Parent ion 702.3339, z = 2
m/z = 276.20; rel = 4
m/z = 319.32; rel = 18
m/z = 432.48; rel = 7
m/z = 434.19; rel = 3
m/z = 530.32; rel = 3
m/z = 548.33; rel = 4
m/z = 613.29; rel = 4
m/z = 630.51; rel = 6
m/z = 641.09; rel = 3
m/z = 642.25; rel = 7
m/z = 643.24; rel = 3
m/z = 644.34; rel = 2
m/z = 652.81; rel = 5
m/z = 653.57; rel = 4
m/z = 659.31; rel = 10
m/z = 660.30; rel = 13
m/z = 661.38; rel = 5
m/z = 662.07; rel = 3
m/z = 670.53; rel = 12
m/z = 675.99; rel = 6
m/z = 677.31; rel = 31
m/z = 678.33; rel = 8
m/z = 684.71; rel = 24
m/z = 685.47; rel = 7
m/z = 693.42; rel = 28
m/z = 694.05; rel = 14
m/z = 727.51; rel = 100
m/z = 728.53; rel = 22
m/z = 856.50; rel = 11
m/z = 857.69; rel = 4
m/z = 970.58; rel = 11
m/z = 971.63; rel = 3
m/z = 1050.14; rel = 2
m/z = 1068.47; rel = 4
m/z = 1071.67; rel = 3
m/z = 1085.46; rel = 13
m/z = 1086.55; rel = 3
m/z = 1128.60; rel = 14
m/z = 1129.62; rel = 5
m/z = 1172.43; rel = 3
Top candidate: M(ox)QGTNEPPTISGR [confident]
Calculated mass: 1402.6511 Da | Mass error: +1.5 ppm | Matched intensity: 77% | Taxon: Magallana gigas | Stretches of unproven order: M1-Q2, P8-T9, S11-R13
Peak assignments:
276.20: b_2
319.32: y_3
432.48: y_4
434.19: b_4
530.32: b_5-H2O
548.33: b_5
630.51: y_6
659.31: b_6-H2O
660.30: b_6-NH3
661.38: b_6-NH3 iso1
677.31: b_6
678.33: b_6 iso1
693.42: prec-H2O^2
727.51: y_7
728.53: y_7 iso1
856.50: y_8
857.69: y_8 iso1
970.58: y_9
971.63: y_9 iso1
1068.47: b_10-NH3
1071.67: y_10
1085.46: b_10
1086.55: b_10 iso1
1128.60: y_11
1129.62: y_11 iso1

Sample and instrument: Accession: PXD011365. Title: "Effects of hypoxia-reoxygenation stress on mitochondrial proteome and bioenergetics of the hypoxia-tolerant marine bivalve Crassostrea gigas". The sample was sourced from Magallana gigas. Conditions of this sample: material: gill mitochondria. Protein digestion was performed with trypsin. Ions fragmented via CID. Fragment masses are of low resolution, good to about 0.5 m/z.